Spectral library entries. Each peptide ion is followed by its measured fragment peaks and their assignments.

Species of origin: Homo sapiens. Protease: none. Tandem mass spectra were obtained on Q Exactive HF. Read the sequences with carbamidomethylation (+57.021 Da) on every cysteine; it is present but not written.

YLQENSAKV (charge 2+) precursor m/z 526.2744
mz:74.061 ab:4
mz:83.700 ab:15
mz:84.045 ab:12 <E-H2O immonium>
mz:84.081 ab:12 <K-NH3 immonium>
mz:86.097 ab:43 <L/I immonium>
mz:89.072 ab:13
mz:101.071 ab:13 <Q immonium>
mz:102.055 ab:9 <E immonium>
mz:110.072 ab:21
mz:118.086 ab:4 <y1>
mz:120.081 ab:5
mz:123.081 ab:5
mz:129.102 ab:32
mz:130.756 ab:5
mz:130.769 ab:4
mz:130.780 ab:14
mz:130.793 ab:6
mz:136.076 ab:88 <Y immonium>
mz:157.133 ab:9
mz:165.055 ab:9
mz:173.129 ab:7
mz:181.098 ab:6
mz:184.073 ab:8
mz:185.129 ab:4
mz:200.103 ab:18
mz:201.123 ab:4
mz:209.092 ab:4
mz:212.103 ab:5
mz:223.155 ab:6
mz:227.103 ab:6
mz:246.181 ab:10 <y2>
mz:249.160 ab:65 <a2>
mz:277.155 ab:12 <b2>
mz:279.134 ab:9
mz:349.185 ab:4
mz:363.155 ab:25
mz:363.199 ab:5
mz:365.145 ab:13
mz:367.194 ab:5
mz:412.255 ab:4
mz:424.145 ab:6
mz:426.219 ab:5
mz:517.268 ab:6 <precursor-H2O++>
mz:518.293 ab:6 <y5>
mz:534.304 ab:12
mz:625.330 ab:7
mz:626.334 ab:13
mz:629.319 ab:4 <y6-H2O>
mz:647.336 ab:19 <y6>
mz:689.361 ab:4
mz:696.358 ab:5
mz:728.321 ab:6
mz:736.371 ab:7
mz:755.373 ab:5
mz:757.383 ab:9 <y7-H2O>
mz:758.368 ab:26 <y7-NH3>
mz:773.412 ab:6
mz:775.395 ab:40 <y7>
mz:833.411 ab:6
mz:851.422 ab:10
mz:852.429 ab:100
mz:867.327 ab:8
mz:888.477 ab:7 <y8>
mz:1055.046 ab:4
Estimated confidence: 99%

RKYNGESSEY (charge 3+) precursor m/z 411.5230
mz:86.097 ab:5
mz:91.055 ab:5
mz:102.056 ab:36 <E immonium>
mz:105.174 ab:5
mz:110.072 ab:4
mz:119.050 ab:7
mz:123.045 ab:4
mz:129.103 ab:11
mz:130.050 ab:7
mz:130.706 ab:6
mz:130.719 ab:12
mz:130.733 ab:33
mz:130.744 ab:14
mz:136.076 ab:100 <Y immonium>
mz:147.045 ab:6
mz:157.060 ab:4
mz:159.322 ab:4
mz:160.175 ab:4
mz:164.351 ab:4
mz:165.055 ab:61
mz:172.072 ab:5
mz:182.082 ab:98 <y1>
mz:184.065 ab:6
mz:184.074 ab:73
mz:187.071 ab:4
mz:199.072 ab:8
mz:210.382 ab:11
mz:217.082 ab:6
mz:247.108 ab:10
mz:250.164 ab:6
mz:264.873 ab:6
mz:293.114 ab:7 <y2-H2O>
mz:303.564 ab:4
mz:327.635 ab:4
mz:343.175 ab:5
mz:352.153 ab:4
mz:360.694 ab:5
mz:365.685 ab:7 <b6-H2O++>
mz:366.177 ab:4 <b6-NH3++>
mz:374.691 ab:6 <b6++>
mz:391.191 ab:4
mz:395.696 ab:6
mz:409.202 ab:9 <b7-H2O++>
mz:418.206 ab:6 <b7++>
mz:420.958 ab:5
mz:430.205 ab:5
mz:434.709 ab:5
mz:443.711 ab:6
mz:448.264 ab:5 <b3>
mz:452.718 ab:5 <b8-H2O++>
mz:453.216 ab:8
mz:460.217 ab:5
mz:461.724 ab:7 <b8++>
mz:512.244 ab:6
mz:522.928 ab:9
mz:524.312 ab:6
mz:536.256 ab:6
mz:688.346 ab:6
mz:748.375 ab:15 <b6>
mz:799.368 ab:10
mz:817.393 ab:7 <b7-H2O>
mz:920.972 ab:6
mz:922.437 ab:10 <b8>
mz:1131.484 ab:6
Estimated confidence: 99%

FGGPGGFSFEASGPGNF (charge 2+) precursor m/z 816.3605
mz:120.081 ab:100 <F immonium>
mz:127.087 ab:10 <int GP-CO>
mz:129.103 ab:21
mz:130.050 ab:10
mz:130.752 ab:16
mz:130.765 ab:32
mz:130.775 ab:14
mz:136.076 ab:28
mz:147.077 ab:20
mz:155.082 ab:17 <int GP>
mz:166.087 ab:12 <y1>
mz:172.108 ab:12
mz:184.074 ab:8
mz:210.404 ab:11
mz:212.103 ab:17 <int GGP>
mz:262.119 ab:12 <b3>
mz:263.103 ab:17 <y2-NH3>
mz:269.125 ab:54 <int PGN>
mz:270.109 ab:39
mz:280.130 ab:29 <y2>
mz:281.125 ab:8
mz:326.146 ab:39 <int GPGN>
mz:327.130 ab:21
mz:359.173 ab:8 <b4>
mz:368.157 ab:12
mz:388.198 ab:14 <a5>
mz:389.181 ab:9
mz:396.152 ab:27
mz:413.178 ab:11
mz:414.162 ab:9
mz:416.194 ab:10 <b5>
mz:417.176 ab:22 <y4-NH3>
mz:428.194 ab:13
mz:434.204 ab:86 <y4>
mz:445.221 ab:14 <a6>
mz:446.204 ab:13 <int PGGFS>
mz:473.215 ab:24 <b6>
mz:474.199 ab:18 <y5-NH3>
mz:484.215 ab:10
mz:491.225 ab:52 <y5>
mz:523.076 ab:8
mz:525.211 ab:17
mz:560.247 ab:12 <y6-H2O>
mz:561.233 ab:10 <y6-NH3>
mz:578.258 ab:20 <y6>
mz:592.290 ab:15 <a7>
mz:602.273 ab:31 <b7-H2O>
mz:620.282 ab:20 <b7>
mz:631.282 ab:10 <y7-H2O>
mz:632.275 ab:9
mz:649.297 ab:8 <y7>
mz:650.291 ab:9
mz:707.315 ab:11 <b8>
mz:746.091 ab:16
mz:836.368 ab:25 <b9-H2O>
mz:965.412 ab:15 <b10-H2O>
mz:983.422 ab:28 <b10>
mz:1036.449 ab:23 <b11-H2O>
mz:1054.460 ab:28 <b11>
mz:1105.471 ab:9
mz:1123.487 ab:9 <b12-H2O>
mz:1141.489 ab:10 <b12>
mz:1180.501 ab:34 <b13-H2O>
mz:1198.516 ab:30 <b13>
Estimated confidence: 99%